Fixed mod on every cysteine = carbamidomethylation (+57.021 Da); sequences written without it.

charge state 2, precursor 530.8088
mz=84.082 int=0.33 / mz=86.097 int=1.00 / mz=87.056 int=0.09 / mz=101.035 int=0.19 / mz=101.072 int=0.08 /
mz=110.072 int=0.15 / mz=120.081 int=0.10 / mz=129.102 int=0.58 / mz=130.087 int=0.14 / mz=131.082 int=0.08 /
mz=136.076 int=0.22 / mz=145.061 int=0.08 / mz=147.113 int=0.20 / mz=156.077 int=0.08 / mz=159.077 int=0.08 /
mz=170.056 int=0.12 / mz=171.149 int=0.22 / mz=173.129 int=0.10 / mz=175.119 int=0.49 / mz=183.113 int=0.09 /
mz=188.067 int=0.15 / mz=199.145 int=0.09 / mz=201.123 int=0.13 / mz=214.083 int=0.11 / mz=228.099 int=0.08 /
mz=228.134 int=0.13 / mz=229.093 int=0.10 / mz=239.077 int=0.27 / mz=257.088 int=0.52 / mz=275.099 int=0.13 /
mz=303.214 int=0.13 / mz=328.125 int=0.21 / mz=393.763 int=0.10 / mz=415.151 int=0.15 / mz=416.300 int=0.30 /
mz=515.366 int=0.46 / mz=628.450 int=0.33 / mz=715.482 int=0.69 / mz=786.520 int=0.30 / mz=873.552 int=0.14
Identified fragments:
immonium K-17: 84.082
immonium L/I: 86.097
b1: 101.035
int(SA-28): 131.082
int(SA): 159.077
b2-18: 170.056
int(SL-28): 173.129
y1: 175.119
int(SL-18): 183.113
b2: 188.067
int(SL): 201.123
b3-18: 257.088
b3: 275.099
y2: 303.214
b4-18: 328.125
y7(2+): 393.763
y3: 416.300
y4: 515.366
y5: 628.450
y6: 715.482
y7: 786.520
y8: 873.552
ID: [+43.0058]-GSSASLVLKR [very strong]
Formula: C44H81N15O15
Precursor mass error: -0.6 ppm
Bonds covered: 9 of 9
Source protein: Solute carrier family 25 member 3 (SLC25A3, Q00325)
Location: 296-305
Organism: Homo sapiens
Observed mass: 1059.603 Da
Order taken from the database: none

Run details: The specimen is from Homo sapiens. The sample: material: lung tissue; clinical group: adjacent non-tumor lung; method: label-free LC-MS/MS, Q Exactive, basic reversed-phase fractionation; fraction: bRPLC fraction 03. Digestion was done with trypsin. Fragmentation type: HCD.